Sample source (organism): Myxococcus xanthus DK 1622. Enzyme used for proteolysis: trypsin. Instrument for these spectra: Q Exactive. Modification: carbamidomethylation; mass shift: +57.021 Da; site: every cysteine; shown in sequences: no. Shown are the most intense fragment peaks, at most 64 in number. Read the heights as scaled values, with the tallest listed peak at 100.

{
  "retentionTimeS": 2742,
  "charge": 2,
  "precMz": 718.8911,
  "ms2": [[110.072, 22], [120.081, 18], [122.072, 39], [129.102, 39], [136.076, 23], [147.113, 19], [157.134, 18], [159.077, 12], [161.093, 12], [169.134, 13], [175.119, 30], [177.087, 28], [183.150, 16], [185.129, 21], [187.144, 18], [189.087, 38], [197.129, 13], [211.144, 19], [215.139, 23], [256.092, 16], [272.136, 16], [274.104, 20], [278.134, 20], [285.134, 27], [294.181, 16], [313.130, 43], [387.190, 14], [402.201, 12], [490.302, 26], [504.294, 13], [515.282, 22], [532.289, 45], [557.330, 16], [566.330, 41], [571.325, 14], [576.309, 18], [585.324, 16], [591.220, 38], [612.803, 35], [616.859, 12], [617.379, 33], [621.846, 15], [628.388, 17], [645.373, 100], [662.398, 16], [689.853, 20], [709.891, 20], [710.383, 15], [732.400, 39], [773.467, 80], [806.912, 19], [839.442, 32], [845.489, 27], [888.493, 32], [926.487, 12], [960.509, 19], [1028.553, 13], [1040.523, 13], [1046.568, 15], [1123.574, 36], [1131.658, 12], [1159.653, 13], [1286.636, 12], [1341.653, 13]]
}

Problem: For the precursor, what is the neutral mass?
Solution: 1435.768 Da; that is (m/z − 1.00728) times 2.

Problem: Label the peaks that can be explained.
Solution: y2 177.087 | y3 278.134 | b2 272.136 | b4 532.289 | b5 645.373 | b6 773.467 | b7 888.493 | b9 1046.568 | b10 1159.653 | y2-H2O 159.077 | b9-H2O 1028.553 | b10-H2O++ 571.325 | b11-H2O++ 621.846 | a4 504.294 | a5 617.379 | a10 1131.658 | parent-H2O++ 709.891 | parent-NH3++ 710.383 | internal DGT-H2O 256.092 | internal DGT 274.104 | internal DGTI 387.190 | internal KDGT 402.201 | immonium F 120.081

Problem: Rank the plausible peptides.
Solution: RDFIIKDGTITSA
Certainty: very strong, 99%

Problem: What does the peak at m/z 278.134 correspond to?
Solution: Ion y3 is the peak at m/z 278.134: the last 3 residues (TSA), charge 1+.